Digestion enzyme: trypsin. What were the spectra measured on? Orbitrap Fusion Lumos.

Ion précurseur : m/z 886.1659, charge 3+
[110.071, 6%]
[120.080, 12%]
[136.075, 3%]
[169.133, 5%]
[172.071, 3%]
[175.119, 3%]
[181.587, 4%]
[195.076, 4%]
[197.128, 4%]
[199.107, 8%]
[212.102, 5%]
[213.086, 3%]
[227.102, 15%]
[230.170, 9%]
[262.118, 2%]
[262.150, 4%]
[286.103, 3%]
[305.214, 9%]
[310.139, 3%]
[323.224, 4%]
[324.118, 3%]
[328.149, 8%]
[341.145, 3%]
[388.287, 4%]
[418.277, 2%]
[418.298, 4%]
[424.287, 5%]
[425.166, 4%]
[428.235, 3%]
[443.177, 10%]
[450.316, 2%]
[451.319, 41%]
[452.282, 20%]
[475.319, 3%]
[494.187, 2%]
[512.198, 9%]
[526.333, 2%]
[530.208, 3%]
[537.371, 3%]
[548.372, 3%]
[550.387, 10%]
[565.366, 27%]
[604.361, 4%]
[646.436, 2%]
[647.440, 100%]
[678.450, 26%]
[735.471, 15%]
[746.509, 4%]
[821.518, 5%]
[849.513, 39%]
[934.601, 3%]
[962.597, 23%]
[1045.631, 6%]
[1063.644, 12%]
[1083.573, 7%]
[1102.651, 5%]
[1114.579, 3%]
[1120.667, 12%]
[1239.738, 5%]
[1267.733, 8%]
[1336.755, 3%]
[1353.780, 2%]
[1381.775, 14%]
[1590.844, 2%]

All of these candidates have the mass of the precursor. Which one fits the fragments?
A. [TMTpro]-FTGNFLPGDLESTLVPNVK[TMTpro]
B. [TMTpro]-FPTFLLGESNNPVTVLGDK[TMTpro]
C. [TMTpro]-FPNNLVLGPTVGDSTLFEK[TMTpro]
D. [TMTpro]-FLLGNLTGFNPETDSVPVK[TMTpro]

The answer is D, [TMTpro]-FLLGNLTGFNPETDSVPVK[TMTpro]. For the b and y ions, the match counts are 3 for A, 2 for B, 3 for C and 14 for D.

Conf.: firm, 99%
What each peak is: y3 at 647.440, y1 at 451.319, b5 at 849.513, b2 at 565.366, b3 at 678.450, b6 at 962.597, b1 at 452.282, int(PE) at 227.102, b4 at 735.471, b10 at 1381.775, b8 at 1120.667, b7 at 1063.644, immonium F at 120.080, y2 at 550.387, int(PETD) at 443.177, whole tag at 305.214, int(PE-CO) at 199.107, b9 at 1267.733, int(PET) at 328.149, b7-H2O at 1045.631, a9 at 1239.738, int(VP-CO) at 169.133, a1 at 424.287, int(NP) at 212.102, b8-H2O at 1102.651, a5 at 821.518, y4 at 746.509, int(VP) at 197.128, int(GN) at 172.071, int(NPE) at 341.145, int(PET-H2O) at 310.139, a2 at 537.371, a6 at 934.601, int(PETDS) at 530.208, b12-NH3 at 1590.844, a10 at 1353.780, int(FN) at 262.118